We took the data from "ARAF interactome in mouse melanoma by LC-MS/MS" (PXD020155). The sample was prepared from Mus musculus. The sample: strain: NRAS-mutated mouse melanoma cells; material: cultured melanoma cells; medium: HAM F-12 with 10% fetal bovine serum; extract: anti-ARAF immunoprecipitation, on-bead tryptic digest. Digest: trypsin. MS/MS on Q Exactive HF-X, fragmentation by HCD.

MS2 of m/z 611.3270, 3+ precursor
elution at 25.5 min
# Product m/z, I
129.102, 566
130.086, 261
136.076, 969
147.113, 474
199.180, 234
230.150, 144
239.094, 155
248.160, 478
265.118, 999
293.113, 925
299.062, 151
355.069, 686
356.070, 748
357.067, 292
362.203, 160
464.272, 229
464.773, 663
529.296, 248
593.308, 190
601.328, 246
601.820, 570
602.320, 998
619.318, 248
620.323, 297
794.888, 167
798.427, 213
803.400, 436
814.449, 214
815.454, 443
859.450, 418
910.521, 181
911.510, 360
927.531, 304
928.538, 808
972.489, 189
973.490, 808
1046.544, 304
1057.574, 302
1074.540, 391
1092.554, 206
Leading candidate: LITAADTTAEQRRTER [60%]
Neutral mass: 1830.959 Da
Explained peaks:
y14²⁺	803.400
a2	199.180
y14-NH3²⁺	794.888